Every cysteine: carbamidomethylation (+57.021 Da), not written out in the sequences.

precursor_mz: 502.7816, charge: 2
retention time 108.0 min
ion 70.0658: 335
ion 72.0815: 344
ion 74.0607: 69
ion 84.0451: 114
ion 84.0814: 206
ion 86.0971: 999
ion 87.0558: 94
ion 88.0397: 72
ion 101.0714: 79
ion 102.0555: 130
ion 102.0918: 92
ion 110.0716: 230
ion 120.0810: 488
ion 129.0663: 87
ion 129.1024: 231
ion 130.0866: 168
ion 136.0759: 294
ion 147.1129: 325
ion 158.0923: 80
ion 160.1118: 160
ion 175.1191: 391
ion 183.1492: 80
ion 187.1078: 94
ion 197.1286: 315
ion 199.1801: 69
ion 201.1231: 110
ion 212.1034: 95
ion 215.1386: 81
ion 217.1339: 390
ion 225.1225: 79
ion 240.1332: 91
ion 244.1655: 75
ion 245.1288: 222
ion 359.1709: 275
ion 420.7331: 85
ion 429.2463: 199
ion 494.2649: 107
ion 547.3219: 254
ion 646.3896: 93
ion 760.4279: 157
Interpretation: SDRVGVFPK
Chance of being right: 98%
Modifications: none
Chemical formula: C45H73N13O13
Calculated mass: 1003.5451 Da
Precursor error: +3.5 ppm
Share of listed intensity explained: 38%
Cleavages seen: 4 of 8
From protein: CYtochrome P450 family (cyp-33c3, O16670)
Protein's organism: Caenorhabditis elegans
Residues the ladder does not order: S1-R3, G5-F7
Assigned peaks: 120.0810 = imm F, 72.0815 = imm V, 70.0658 = imm P, 147.1129 = y1, 359.1709 = b3, 547.3219 = y5, 129.1024 = y1-H2O, 84.0814 = imm K-NH3, 130.0866 = y1-NH3, 494.2649 = precursor-NH3++, 646.3896 = y6, 244.1655 = y2, 88.0397 = imm D

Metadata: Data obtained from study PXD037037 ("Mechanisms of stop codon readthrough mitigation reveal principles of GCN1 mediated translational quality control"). Species listed for the study: Caenorhabditis elegans and Homo sapiens. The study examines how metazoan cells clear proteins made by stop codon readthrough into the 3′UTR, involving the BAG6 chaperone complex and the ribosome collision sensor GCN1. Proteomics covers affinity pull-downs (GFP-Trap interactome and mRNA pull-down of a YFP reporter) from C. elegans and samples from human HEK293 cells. Digestion was done with trypsin. Acquisition: HCD on Q Exactive HF.